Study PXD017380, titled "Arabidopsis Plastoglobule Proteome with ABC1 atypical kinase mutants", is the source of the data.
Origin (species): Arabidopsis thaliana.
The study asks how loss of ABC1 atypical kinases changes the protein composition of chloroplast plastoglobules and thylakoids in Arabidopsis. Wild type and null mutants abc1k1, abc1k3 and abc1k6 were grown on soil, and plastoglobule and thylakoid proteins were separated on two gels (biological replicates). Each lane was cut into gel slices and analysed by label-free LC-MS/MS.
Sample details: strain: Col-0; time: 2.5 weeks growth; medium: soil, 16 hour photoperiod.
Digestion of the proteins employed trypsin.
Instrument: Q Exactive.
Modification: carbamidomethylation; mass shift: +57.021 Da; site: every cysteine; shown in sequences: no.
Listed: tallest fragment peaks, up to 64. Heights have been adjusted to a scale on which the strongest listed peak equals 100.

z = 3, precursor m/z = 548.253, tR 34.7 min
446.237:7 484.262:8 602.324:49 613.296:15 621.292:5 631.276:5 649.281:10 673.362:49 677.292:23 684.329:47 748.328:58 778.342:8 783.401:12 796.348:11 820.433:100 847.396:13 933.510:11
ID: VGFTDEFVAEM(ox)EPR [0.90]
PTMs: oxidation on M11
Share of listed intensity explained: 47%
Cleavages seen: 4 of 13
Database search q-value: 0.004
Order not fixed by the main ion series: V1-E6, E10-R14
Assignments:
y5-CH4SO: 613.296
b6-H2O: 631.276
b6: 649.281
y5: 677.292
y6-CH4SO: 684.329
y6: 748.328
b7-H2O: 778.342
y7-CH4SO: 783.401
b7: 796.348
y7: 847.396